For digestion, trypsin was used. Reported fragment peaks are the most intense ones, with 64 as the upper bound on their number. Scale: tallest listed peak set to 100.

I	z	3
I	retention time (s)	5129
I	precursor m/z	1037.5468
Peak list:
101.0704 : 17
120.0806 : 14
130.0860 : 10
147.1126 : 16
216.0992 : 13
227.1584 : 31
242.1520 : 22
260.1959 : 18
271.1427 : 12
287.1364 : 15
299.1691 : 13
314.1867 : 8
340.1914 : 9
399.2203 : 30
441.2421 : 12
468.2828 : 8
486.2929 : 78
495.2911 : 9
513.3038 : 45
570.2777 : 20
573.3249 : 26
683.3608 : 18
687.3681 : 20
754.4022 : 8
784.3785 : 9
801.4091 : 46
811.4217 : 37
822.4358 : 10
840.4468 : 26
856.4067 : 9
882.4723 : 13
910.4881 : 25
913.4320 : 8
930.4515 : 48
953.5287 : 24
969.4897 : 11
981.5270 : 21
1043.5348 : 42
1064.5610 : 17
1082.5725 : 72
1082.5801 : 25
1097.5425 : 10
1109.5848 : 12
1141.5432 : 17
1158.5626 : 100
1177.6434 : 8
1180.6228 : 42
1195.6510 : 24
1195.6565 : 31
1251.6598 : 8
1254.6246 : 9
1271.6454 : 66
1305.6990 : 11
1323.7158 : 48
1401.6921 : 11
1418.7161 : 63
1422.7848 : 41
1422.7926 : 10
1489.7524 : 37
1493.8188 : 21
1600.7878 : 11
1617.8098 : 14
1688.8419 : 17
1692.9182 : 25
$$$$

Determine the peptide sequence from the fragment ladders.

For precursor m/z 1037.5468 and charge 3+: neutral mass 3109.619 Da.

y ions in order from the C-terminus, measured from water plus a proton (19.018):
y1 147.1126: +128.0948 = K
y2 260.1959: +113.0833 = L/I
y4 486.2929: +226.0970 = a mass that would fit E + P
y5 573.3249: +87.0320 = S
y6 687.3681: +114.0432 = N
y7 801.4091: +114.0410 = N
y8 930.4515: +129.0424 = E
y9 1043.5348: +113.0833 = L/I
y10 1158.5626: +115.0278 = D
y11 1271.6454: +113.0828 = L/I
y12 1418.7161: +147.0707 = F
y13 1489.7524: +71.0363 = A
y14 1617.8098: +128.0574 = Q
y15 1688.8419: +71.0321 = A
Step from the last y ion to MH+: 1421.78 = residues not identified by this step

b series, N-terminal residue first, counted from a proton (1.007):
b(n) 513.3038: +512.2965 = residues not identified by this step
b(n) 840.4468: +327.1430 = residues not identified by this step
b(n) 953.5287: +113.0819 = L/I
b(n) 1082.5725: +129.0438 = E
b(n) 1195.6565: +113.0840 = L/I
b(n) 1323.7158: +128.0593 = Q
b(n) 1422.7848: +99.0690 = V
b(n) 1493.8188: +71.0340 = A
b(n) 1692.9182: +199.0994 = a mass that would fit A + Q

So far the sequence reads <512.2965><327.1430>LELQVAQAFLDLENNS<226.0970>LK, with masses in place of the unread parts. Read L as L or I.

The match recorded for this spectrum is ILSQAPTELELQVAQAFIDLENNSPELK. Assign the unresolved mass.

- ILSQA: calculated 512.296, observed 512.2965
- PTE: calculated 327.143, observed 327.1430
- PE: calculated 226.095, observed 226.0970
Total: 3109.618 Da calculated, 3109.619 Da from the precursor.

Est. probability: 99%
Interpreted peaks: y1 = 147.1126, y2 = 260.1959, y4 = 486.2929, y5 = 573.3249, y6 = 687.3681, y7 = 801.4091, y8 = 930.4515, y9 = 1043.5348, y10 = 1158.5626, y11 = 1271.6454, y12 = 1418.7161, y13 = 1489.7524, y14 = 1617.8098, y15 = 1688.8419, b5 = 513.3038, b8 = 840.4468, b9 = 953.5287, b10 = 1082.5725, b11 = 1195.6565, b12 = 1323.7158, b13 = 1422.7848, b14 = 1493.8188, b16 = 1692.9182, y1-NH3 = 130.0860, y4-H2O = 468.2828, y7-NH3 = 784.3785, y8-NH3 = 913.4320, y10-NH3 = 1141.5432, y11-NH3 = 1254.6246, y12-NH3 = 1401.6921, y14-NH3 = 1600.7878, b5-H2O = 495.2911, b8-H2O = 822.4358, b10-H2O = 1064.5610, b11-H2O = 1177.6434, b12-H2O = 1305.6990, int. SQ = 216.0992, int. LQ = 242.1520, int. SQA = 287.1364, int. QVA = 299.1691, int. PTELE = 570.2777, int. PTELEL = 683.3608, imm Q = 101.0704, imm F = 120.0806